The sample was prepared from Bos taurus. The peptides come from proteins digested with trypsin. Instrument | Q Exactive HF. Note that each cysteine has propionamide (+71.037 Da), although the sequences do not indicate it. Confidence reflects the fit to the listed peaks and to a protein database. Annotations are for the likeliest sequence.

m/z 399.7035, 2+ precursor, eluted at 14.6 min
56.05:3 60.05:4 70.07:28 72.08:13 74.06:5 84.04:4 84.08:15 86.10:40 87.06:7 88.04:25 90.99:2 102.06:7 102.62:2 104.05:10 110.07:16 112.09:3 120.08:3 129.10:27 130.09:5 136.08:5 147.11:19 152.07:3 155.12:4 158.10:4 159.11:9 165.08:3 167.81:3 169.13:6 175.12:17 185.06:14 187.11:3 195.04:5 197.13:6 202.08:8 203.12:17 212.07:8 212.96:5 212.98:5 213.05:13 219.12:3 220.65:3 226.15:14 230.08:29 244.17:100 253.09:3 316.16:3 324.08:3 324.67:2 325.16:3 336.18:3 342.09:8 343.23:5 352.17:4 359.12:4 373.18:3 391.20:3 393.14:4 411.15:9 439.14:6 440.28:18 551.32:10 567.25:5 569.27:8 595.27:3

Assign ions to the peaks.
147.11 [y1] | 244.17 [y2] | 343.23 [y3] | 440.28 [y4] | 220.65 [y4++] | 230.08 [b2] | 359.12 [b3] | 129.10 [y1-H2O] | 130.09 [y1-NH3] | 226.15 [y2-H2O] | 551.32 [y5-H2O] | 212.07 [b2-H2O] | 213.05 [b2-NH3] | 342.09 [b3-NH3] | 439.14 [b4-NH3] | 88.04 [a1] | 202.08 [a2] | 169.13 [internal-PV-CO] | 197.13 [internal-PV] | 70.07 [imm. P] | 72.08 [imm. V] | 84.04 [imm. E-H2O] | 84.08 [imm. K-NH3] | 87.06 [imm. N] | 102.06 [imm. E]

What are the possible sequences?
DNEPVPK
Confidence: 98%

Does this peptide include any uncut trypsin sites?
No.

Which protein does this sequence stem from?
Ileal sodium/bile acid cotransporter (SLC10A2, F1N5D8), residues 327 to 333.